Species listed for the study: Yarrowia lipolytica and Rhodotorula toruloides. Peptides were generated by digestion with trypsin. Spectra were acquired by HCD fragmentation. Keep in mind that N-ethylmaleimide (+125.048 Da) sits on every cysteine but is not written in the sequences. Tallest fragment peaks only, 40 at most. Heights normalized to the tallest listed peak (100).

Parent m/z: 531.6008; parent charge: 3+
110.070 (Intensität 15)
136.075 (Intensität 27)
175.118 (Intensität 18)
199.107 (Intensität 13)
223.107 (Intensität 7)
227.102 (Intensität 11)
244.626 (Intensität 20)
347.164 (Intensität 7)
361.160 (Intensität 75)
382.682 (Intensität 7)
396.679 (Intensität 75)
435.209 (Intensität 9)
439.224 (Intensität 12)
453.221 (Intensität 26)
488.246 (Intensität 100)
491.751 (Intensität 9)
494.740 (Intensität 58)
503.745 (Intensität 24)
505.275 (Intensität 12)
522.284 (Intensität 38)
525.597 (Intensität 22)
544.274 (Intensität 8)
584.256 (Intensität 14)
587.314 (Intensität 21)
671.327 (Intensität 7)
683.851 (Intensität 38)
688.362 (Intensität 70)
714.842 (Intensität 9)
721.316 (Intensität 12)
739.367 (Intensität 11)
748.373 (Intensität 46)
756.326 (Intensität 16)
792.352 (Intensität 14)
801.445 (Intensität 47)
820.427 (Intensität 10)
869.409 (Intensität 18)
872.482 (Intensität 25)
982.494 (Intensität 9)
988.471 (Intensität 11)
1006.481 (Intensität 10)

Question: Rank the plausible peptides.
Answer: PEDLEHALTVPTDR - confident, 99%

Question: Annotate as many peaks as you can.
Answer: imm(H) 110.07; y1 175.12; a2 199.11; b2 227.10; y4(2+) 244.63; b6(2+) 361.16; b7(2+) 396.68; b8(2+) 453.22; y4 488.25; b9-18(2+) 494.74; b9(2+) 503.75; y9(2+) 505.28; parent-18(3+) 525.60; b10-18(2+) 544.27; b5 584.26; y5 587.31; y12(2+) 683.85; y6 688.36; b6 721.32; y13-18(2+) 739.37; y13(2+) 748.37; b7 792.35; y7 801.45; y8 872.48; b9-18 988.47; b9 1006.48